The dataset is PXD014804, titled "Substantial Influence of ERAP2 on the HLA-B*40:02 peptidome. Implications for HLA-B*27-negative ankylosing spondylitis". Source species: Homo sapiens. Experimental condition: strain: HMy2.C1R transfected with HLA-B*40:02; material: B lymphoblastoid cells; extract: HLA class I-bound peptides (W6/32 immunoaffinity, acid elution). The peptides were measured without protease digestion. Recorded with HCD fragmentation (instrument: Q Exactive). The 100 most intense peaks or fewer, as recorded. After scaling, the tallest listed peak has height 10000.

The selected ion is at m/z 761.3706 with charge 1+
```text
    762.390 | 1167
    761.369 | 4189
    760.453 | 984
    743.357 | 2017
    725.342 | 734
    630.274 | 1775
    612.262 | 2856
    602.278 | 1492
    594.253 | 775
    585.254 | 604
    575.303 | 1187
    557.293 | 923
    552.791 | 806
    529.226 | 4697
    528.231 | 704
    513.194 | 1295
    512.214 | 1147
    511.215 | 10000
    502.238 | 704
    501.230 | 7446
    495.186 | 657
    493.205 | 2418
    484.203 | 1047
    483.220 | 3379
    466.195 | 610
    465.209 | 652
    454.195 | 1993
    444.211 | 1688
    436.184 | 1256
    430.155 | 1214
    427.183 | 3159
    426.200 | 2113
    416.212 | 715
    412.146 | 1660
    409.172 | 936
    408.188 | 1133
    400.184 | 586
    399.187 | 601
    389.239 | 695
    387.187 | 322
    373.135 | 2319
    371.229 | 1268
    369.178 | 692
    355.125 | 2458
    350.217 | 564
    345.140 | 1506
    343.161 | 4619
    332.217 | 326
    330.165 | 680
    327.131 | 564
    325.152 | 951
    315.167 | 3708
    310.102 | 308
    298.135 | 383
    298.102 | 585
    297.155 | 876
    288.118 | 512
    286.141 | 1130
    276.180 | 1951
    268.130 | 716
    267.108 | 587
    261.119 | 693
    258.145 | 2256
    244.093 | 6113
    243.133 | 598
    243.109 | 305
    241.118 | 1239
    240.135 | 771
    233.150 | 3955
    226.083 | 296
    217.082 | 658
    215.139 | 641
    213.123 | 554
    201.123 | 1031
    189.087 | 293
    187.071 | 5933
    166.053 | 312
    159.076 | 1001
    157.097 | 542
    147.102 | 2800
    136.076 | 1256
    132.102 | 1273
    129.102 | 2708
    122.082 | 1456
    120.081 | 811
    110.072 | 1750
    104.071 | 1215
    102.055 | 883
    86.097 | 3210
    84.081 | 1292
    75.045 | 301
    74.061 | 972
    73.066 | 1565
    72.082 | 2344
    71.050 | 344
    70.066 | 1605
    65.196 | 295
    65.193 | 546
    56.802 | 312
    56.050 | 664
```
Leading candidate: GEGEGVTL 0.99
Mods: none; Elemental formula: C31H52N8O14; Calculated mass: 760.3603 Da; Precursor error: +4.0 ppm; Backbone bonds with an ion: 6 of 7; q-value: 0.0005; Precursor neutral mass: 760.363 Da; Residues the ladder does not order: G1-E2
Annotated peaks: 511.215 is b(6)-H2O, 501.230 is a(6), 244.093 is b(3), 187.071 is b(2), 529.226 is b(6), 343.161 is int GEGV, 761.369 is p, 233.150 is y(2), 86.097 is imm. L/I, 612.262 is b(7)-H2O, 355.125 is b(4)-H2O, 72.082 is imm. V, 373.135 is b(4), 258.145 is int GVT, 743.357 is p-H2O, 630.274 is b(7), 412.146 is b(5)-H2O, 345.140 is a(4), 602.278 is a(7), 132.102 is y(1), 371.229 is y(4)-H2O, 430.155 is b(5), 575.303 is y(6), 512.214 is b(6)-H2O M+1, 286.141 is int EGV, 159.076 is a(2), 74.061 is imm. T, 557.293 is y(6)-H2O, 102.055 is imm. E, 240.135 is int GVT-H2O, 268.130 is int EGV-H2O, 502.238 is a(6) M+1, 389.239 is y(4), 215.139 is y(2)-H2O, 332.217 is y(3), 387.187 is int EGVT